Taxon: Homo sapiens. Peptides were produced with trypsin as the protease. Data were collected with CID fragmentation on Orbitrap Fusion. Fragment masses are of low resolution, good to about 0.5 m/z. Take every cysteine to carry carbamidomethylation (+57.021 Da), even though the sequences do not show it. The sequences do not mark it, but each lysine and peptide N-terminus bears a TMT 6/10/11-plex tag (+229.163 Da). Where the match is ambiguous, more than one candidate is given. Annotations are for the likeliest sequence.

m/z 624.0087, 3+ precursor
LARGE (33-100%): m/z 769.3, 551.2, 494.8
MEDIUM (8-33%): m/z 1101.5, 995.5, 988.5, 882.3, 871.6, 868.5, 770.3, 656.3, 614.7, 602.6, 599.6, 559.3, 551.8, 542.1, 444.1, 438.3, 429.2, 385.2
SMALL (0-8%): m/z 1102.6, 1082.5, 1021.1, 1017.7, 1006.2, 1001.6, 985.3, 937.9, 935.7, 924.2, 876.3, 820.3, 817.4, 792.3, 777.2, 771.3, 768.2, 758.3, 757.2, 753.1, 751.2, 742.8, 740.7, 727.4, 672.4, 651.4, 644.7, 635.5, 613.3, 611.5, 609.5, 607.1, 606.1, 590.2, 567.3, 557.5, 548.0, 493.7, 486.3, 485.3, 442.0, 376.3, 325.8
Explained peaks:
m/z 444.1: y(4)
m/z 559.3: y(5)
m/z 769.3: y(7)
m/z 385.2: y(7)++
m/z 882.3: y(8)
m/z 995.5: y(9)
m/z 548.0: y(10)++
m/z 438.3: b(7)++
m/z 988.5: b(8)
m/z 494.8: b(8)++
m/z 1101.5: b(9)
m/z 551.2: b(9)++
m/z 599.6: b(10)++
m/z 656.3: b(11)++
m/z 758.3: b(6)-H2O
m/z 542.1: y(5)-NH3 or b(9)-H2O++
m/z 770.3: y(7) isotope
m/z 1102.6: b(9) isotope
Suggested sequence: EAATSSVLLPLDPGDR [very high]
Modifications: only the fixed ones; Chemical formula: C78[13C]4H137N20[15N]O28; Theoretical neutral mass: 1869.0046 Da; Precursor mass error: -0.2 ppm; Matched intensity: 56%; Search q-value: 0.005; Precursor neutral mass: 1869.004 Da; Order not fixed by the main ion series: E1-S6, P13-R16